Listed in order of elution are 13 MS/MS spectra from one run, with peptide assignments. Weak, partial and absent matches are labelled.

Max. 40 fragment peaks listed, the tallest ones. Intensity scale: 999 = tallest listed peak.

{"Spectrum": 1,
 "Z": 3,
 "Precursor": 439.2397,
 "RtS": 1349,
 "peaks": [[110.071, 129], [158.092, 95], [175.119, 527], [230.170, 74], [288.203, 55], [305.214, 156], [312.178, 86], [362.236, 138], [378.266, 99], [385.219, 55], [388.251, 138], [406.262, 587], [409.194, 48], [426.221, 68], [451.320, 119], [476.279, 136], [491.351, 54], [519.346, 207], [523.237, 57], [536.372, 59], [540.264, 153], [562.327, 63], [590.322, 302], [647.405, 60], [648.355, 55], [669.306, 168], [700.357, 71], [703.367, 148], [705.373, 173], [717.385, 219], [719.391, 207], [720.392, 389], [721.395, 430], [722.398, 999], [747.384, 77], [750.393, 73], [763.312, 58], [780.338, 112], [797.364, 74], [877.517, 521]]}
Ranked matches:
1. (tmtpro)-TLQENNHR	99%
PTMs: a TMTpro tag on the N-terminus
Bonds covered: 7 of 7
Precursor neutral mass: 1314.697 Da
Explained peaks:
175.119  y1
312.178  y2
426.221  y3
540.264  y4
669.306  y5
797.364  y6
406.262  b1
519.346  b2
647.405  b3
158.092  y1-NH3
409.194  y3-NH3
523.237  y4-NH3
780.338  y6-NH3
378.266  a1
491.351  a2
110.071  imm(H)
305.214  cleaved tag

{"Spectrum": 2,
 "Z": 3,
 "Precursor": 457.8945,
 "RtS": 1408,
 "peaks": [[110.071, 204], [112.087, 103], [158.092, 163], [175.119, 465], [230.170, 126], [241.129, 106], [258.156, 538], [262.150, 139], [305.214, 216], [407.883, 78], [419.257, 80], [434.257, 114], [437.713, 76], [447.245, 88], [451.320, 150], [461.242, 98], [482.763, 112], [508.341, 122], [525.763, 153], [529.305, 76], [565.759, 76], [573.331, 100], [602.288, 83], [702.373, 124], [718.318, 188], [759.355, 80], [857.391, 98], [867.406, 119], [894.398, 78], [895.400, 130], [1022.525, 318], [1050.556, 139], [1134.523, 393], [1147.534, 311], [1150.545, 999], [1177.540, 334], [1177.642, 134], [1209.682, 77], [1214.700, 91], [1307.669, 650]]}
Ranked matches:
1. (tmtpro)-EREMAEM(ox)R	98%
PTMs: a TMTpro tag on the N-terminus and oxidation on M7
Bonds covered: 4 of 7
Precursor neutral mass: 1370.662 Da
Explained peaks:
175.119  y1
434.257  b1
461.242  b5 2+
525.763  b6 2+
158.092  y1-NH3
258.156  y2-CH4SO
718.318  y6-CH4SO
573.331  b2-NH3
702.373  b3-NH3
112.087  imm(R-NH3)
305.214  cleaved tag

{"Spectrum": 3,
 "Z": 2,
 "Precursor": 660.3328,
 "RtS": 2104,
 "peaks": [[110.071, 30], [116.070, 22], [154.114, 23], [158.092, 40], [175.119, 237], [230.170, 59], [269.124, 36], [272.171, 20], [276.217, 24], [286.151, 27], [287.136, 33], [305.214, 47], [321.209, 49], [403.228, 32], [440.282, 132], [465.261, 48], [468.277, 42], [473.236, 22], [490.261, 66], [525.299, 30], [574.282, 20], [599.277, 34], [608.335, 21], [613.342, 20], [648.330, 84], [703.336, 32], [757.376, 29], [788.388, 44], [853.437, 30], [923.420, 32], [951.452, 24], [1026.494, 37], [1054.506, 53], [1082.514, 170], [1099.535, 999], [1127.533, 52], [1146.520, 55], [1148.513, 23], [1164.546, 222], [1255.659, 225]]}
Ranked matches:
1. (tmtpro)-YGM(ox)GTSVER	99%
PTMs: a TMTpro tag on the N-terminus and oxidation on M3
Bonds covered: 6 of 8
Precursor neutral mass: 1318.651 Da
Explained peaks:
175.119  y1
403.228  y3
490.261  y4
648.330  y6
468.277  b1
525.299  b2
158.092  y1-NH3
286.151  y2-H2O
287.136  y2-NH3
473.236  y4-NH3
574.282  y5-NH3
788.388  y8-CH4SO
608.335  b3-CH4SO
853.437  b6-CH4SO
1127.533  b8-H2O
440.282  a1
305.214  cleaved tag

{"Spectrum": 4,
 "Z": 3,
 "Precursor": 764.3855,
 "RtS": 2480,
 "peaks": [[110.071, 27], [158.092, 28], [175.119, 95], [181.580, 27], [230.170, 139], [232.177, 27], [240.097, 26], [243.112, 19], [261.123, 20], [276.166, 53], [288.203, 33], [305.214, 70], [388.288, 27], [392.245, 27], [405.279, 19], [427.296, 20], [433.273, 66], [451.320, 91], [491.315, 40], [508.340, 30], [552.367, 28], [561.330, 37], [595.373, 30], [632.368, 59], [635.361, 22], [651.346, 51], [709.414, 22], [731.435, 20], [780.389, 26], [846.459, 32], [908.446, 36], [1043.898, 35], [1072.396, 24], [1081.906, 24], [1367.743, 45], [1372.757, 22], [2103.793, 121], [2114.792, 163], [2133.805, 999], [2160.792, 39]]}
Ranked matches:
1. (tmtpro)-SVC(cam)EQGTSTAEQNSGK(tmtpro)	90%
PTMs: a TMTpro tag on the N-terminus, carbamidomethylation on C3 and a TMTpro tag on K16
Bonds covered: 9 of 15
Precursor neutral mass: 2290.135 Da
Explained peaks:
451.320  y1
508.340  y2
595.373  y3
709.414  y4
392.245  b1
491.315  b2
651.346  b3
780.389  b4
908.446  b5
305.214  cleaved tag

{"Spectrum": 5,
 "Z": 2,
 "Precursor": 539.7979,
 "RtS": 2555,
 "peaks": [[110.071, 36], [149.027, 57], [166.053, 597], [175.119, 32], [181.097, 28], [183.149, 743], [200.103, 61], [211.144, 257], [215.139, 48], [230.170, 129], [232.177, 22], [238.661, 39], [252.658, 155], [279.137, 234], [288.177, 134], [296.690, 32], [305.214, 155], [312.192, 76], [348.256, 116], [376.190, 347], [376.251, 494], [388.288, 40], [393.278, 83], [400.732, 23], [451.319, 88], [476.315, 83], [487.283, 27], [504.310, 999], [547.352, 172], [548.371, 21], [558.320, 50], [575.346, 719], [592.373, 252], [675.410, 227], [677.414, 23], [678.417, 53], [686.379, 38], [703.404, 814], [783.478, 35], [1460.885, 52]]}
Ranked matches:
1. (tmtpro)-AQAQPIM(ox)	99%
PTMs: a TMTpro tag on the N-terminus and oxidation on M7
Bonds covered: 6 of 6
Precursor neutral mass: 1077.581 Da
Explained peaks:
166.053  y1
279.137  y2
376.190  y3
376.251  b1
504.310  b2
575.346  b3
703.404  b4
215.139  y2-CH4SO
312.192  y3-CH4SO
487.283  b2-NH3
558.320  b3-NH3
686.379  b4-NH3
348.256  a1
476.315  a2
547.352  a3
675.410  a4
183.149  internal-PI-CO
200.103  internal-QA
211.144  internal-PI
305.214  cleaved tag

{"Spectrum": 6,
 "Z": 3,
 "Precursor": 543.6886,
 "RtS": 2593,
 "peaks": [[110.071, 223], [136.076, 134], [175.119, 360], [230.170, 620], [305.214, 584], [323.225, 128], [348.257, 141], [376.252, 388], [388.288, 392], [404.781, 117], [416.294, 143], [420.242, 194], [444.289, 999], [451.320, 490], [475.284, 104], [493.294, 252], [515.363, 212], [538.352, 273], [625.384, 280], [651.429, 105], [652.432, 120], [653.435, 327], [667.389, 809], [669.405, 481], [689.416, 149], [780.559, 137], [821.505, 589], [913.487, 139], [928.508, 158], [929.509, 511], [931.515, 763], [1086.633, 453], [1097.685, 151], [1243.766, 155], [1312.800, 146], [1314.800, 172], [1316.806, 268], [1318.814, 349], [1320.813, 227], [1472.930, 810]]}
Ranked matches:
1. (tmtpro)-AK(tmtpro)PVSSK(tmtpro)	80%
Precursor neutral mass: 1628.044 Da
Explained peaks:
451.320  y1
538.352  y2
625.384  y3
821.505  y5
376.252  b1
404.781  b2 2+
348.257  a1
780.559  a2
305.214  cleaved tag

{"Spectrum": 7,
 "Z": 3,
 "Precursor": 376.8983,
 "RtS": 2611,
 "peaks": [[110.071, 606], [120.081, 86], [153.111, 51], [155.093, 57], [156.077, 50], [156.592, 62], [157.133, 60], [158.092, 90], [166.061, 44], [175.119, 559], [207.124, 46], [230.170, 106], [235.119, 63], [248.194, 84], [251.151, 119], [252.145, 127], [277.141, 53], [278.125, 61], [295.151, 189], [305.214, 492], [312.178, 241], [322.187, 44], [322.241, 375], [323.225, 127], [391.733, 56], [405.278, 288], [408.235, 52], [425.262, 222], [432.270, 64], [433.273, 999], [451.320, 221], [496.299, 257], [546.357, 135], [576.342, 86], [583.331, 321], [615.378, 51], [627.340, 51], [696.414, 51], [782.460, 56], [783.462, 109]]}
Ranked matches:
1. (tmtpro)-QLSALHR	99%
PTMs: a TMTpro tag on the N-terminus
Bonds covered: 6 of 6
Precursor neutral mass: 1127.673 Da
Explained peaks:
175.119  y1
312.178  y2
156.592  y2 2+
425.262  y3
496.299  y4
583.331  y5
696.414  y6
433.273  b1
546.357  b2
158.092  y1-NH3
295.151  y2-NH3
408.235  y3-NH3
615.378  b3-H2O
405.278  a1
251.151  internal-LH
322.187  internal-ALH
110.071  imm(H)
305.214  cleaved tag

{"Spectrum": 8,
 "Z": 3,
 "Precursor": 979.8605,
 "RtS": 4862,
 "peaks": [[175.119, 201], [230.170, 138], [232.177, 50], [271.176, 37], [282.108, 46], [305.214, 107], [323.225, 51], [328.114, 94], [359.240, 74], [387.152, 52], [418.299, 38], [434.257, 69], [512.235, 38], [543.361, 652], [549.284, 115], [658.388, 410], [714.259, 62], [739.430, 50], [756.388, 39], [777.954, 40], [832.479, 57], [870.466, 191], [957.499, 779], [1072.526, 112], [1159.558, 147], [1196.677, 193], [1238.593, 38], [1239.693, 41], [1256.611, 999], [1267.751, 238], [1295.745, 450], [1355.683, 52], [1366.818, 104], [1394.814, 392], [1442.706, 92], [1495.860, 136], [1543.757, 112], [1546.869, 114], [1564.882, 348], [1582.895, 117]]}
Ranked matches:
1. (tmtpro)-EDK(tmtpro)GTGVVTSVPSDSPDDLAALR	99%
PTMs: a TMTpro tag on the N-terminus and a TMTpro tag on K3
Bonds covered: 16 of 22
Precursor neutral mass: 2936.560 Da
Explained peaks:
175.119  y1
359.240  y3
543.361  y5
658.388  y6
870.466  y8
957.499  y9
1072.526  y10
1159.558  y11
1256.611  y12
1355.683  y13
1442.706  y14
1543.757  y15
434.257  b1
549.284  b2
1196.677  b6
1295.745  b7
1394.814  b8
1495.860  b9
1582.895  b10
271.176  y2-NH3
756.388  y7-NH3
1238.593  y12-H2O
739.430  b9-H2O 2+
1564.882  b10-H2O
832.479  b11-H2O 2+
1267.751  a7
1366.818  a8
328.114  internal-PDD
387.152  internal-PSDS
512.235  internal-PDDLA
305.214  cleaved tag

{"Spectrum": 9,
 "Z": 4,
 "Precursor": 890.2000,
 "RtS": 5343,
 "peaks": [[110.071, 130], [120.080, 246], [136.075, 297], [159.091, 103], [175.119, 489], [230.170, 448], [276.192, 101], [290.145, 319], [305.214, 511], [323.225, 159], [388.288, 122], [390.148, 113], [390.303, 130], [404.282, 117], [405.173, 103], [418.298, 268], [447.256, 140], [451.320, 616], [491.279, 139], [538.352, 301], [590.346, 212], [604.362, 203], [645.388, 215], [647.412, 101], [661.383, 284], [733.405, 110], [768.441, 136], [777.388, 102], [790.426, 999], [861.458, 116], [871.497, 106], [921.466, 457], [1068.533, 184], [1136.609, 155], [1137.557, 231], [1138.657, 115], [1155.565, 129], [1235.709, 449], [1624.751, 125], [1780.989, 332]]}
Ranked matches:
1. (tmtpro)-GEVAEMFSYEESNPK(tmtpro)DPAAETESK(tmtpro)	99%
PTMs: a TMTpro tag on the N-terminus, a TMTpro tag on K15 and a TMTpro tag on K24
Bonds covered: 12 of 23
Precursor neutral mass: 3556.771 Da
Explained peaks:
451.320  y1
538.352  y2
768.441  y4
1136.609  y8
1780.989  y11
491.279  b2
590.346  b3
661.383  b4
790.426  b5
921.466  b6
1068.533  b7
1155.565  b8
1137.557  b8-H2O
645.388  internal-PK(tmtpro)D
120.080  imm(F)
136.075  imm(Y)
305.214  cleaved tag

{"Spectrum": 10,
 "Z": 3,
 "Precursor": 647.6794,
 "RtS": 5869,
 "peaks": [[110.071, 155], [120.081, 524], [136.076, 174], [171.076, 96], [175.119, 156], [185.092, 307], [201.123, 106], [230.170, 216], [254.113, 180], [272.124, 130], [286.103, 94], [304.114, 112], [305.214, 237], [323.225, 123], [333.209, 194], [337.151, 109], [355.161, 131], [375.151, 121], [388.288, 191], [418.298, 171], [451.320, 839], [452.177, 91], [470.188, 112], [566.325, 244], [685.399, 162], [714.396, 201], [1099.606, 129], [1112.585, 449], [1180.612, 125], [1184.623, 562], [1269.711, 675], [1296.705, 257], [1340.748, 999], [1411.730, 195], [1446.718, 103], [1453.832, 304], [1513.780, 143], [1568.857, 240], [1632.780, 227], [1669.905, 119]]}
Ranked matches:
1. (ac)-AASTDIAGLEESFRK(tmtpro)	99%
PTMs: acetylation on the N-terminus and a TMTpro tag on K15
Bonds covered: 8 of 14
Precursor neutral mass: 1940.016 Da
Explained peaks:
451.320  y1
1099.606  y6
1269.711  y8
1340.748  y9
1453.832  y10
1568.857  y11
1669.905  y12
185.092  b2
272.124  b3
254.113  b3-H2O
355.161  b4-H2O
470.188  b5-H2O
286.103  internal-STD-H2O
304.114  internal-STD
375.151  internal-ASTD
120.081  imm(F)
305.214  cleaved tag

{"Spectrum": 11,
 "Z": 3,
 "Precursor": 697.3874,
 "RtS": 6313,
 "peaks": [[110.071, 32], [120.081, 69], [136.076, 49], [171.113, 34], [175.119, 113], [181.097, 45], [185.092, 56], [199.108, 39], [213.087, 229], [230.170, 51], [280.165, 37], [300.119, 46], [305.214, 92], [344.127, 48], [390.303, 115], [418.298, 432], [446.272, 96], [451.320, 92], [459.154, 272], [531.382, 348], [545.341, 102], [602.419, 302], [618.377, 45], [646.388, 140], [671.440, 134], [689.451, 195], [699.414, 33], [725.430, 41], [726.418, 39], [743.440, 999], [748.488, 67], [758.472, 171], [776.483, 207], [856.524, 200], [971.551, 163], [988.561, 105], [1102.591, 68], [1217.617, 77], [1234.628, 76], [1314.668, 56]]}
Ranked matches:
1. (tmtpro)-IIASSPDMDLPTVSALR	99%
PTMs: a TMTpro tag on the N-terminus
Bonds covered: 14 of 16
Precursor neutral mass: 2089.140 Da
Explained peaks:
175.119  y1
446.272  y4
545.341  y5
646.388  y6
743.440  y7
856.524  y8
971.551  y9
1102.591  y10
1217.617  y11
1314.668  y12
418.298  b1
531.382  b2
602.419  b3
689.451  b4
776.483  b5
988.561  b7
1234.628  b9
725.430  y7-H2O
726.418  y7-NH3
671.440  b4-H2O
758.472  b5-H2O
390.303  a1
748.488  a5
171.113  internal-PT-CO
181.097  internal-PT-H2O
185.092  internal-SP
199.108  internal-PT
213.087  internal-PD
300.119  internal-SPD
344.127  internal-PDM
459.154  internal-PDMD
305.214  cleaved tag

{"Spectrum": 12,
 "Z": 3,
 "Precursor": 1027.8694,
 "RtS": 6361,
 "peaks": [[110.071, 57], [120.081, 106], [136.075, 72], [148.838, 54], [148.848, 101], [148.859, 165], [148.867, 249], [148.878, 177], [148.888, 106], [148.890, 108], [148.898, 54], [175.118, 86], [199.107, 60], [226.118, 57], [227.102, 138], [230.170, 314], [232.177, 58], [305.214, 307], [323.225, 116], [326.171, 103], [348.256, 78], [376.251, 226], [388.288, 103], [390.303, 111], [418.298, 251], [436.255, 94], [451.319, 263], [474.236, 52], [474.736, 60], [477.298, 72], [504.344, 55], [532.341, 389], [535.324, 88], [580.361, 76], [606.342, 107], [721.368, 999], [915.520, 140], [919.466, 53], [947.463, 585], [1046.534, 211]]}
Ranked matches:
1. (tmtpro)-ATEDPEVMELAFEGMDK(tmtpro)EK(tmtpro)	90%
PTMs: a TMTpro tag on the N-terminus, a TMTpro tag on K17 and a TMTpro tag on K19
Bonds covered: 8 of 18
Precursor neutral mass: 3080.586 Da
Explained peaks:
451.319  y1
580.361  y2
376.251  b1
477.298  b2
606.342  b3
721.368  b4
947.463  b6
1046.534  b7
348.256  a1
919.466  a6
199.107  internal-PE-CO
227.102  internal-PE
326.171  internal-PEV
120.081  imm(F)
305.214  cleaved tag

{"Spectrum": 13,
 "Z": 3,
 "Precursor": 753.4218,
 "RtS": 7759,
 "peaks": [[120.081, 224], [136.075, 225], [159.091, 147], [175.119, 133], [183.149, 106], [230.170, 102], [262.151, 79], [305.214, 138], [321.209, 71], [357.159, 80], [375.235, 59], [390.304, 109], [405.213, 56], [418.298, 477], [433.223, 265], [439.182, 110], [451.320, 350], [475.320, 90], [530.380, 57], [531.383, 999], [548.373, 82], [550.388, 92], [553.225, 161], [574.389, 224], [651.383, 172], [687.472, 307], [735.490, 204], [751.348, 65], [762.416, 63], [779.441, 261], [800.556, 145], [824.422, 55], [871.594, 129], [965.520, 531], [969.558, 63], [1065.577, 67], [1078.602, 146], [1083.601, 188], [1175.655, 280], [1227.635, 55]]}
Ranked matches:
1. (tmtpro)-LLPPEDNPLWQYLLSR	99%
PTMs: a TMTpro tag on the N-terminus
Bonds covered: 11 of 15
Precursor neutral mass: 2257.244 Da
Explained peaks:
175.119  y1
262.151  y2
375.235  y3
651.383  y5
779.441  y6
965.520  y7
1078.602  y8
1175.655  y9
418.298  b1
531.383  b2
969.558  b6
1083.601  b7
762.416  y6-NH3
390.304  a1
405.213  internal-QYL
439.182  internal-PPED
553.225  internal-PPEDN
136.075  imm(Y)
159.091  imm(W)
305.214  cleaved tag

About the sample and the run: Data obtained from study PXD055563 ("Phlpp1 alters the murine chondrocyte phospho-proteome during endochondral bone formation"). The sample analysed here came from Mus musculus. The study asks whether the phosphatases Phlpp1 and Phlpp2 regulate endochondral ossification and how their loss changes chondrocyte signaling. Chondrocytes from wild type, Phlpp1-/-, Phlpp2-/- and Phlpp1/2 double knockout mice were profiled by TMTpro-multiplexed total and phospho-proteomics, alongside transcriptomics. Conditions of this sample: material: chondrocytes; extract: total protein (unenriched); fraction: 07. The peptides come from proteins digested with trypsin. Mass spectrometer used: Orbitrap Fusion Lumos.